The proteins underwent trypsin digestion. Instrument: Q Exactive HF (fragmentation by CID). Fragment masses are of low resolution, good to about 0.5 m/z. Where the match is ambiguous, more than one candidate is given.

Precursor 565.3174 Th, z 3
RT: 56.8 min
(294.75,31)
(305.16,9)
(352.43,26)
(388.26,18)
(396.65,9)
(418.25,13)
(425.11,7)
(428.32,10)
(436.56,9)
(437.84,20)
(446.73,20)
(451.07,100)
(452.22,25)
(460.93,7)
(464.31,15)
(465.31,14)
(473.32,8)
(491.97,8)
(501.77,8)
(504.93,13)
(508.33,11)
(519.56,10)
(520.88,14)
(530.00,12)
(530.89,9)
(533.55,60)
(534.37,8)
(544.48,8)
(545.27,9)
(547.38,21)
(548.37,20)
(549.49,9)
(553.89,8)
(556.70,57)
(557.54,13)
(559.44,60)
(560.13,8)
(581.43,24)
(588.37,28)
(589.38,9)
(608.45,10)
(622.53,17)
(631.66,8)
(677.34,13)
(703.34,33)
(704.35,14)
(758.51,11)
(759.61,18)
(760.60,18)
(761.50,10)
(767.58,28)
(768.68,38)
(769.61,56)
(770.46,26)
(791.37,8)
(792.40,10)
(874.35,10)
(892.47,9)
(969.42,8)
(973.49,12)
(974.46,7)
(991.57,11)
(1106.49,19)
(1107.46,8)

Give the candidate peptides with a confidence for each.
[TMTpro]-IDGSNTVDHK[TMTpro] (firm)

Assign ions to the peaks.
  559.44 parent-H2O^3
  703.34 y3
  294.75 y2^2
  588.37 y2
  581.43 y8^2
  437.84 b6-H2O^2
  446.73 b6^2
  1106.49 b8
  622.53 b9^2
  704.35 y3 13C
  677.34 b4
  418.25 b1
  973.49 b7-H2O
  991.57 b7
  589.38 y2 13C
  396.65 b5^2
  892.47 b6
  791.37 b5
  1107.46 b8 13C
  553.89 b8^2

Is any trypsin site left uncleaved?
None present.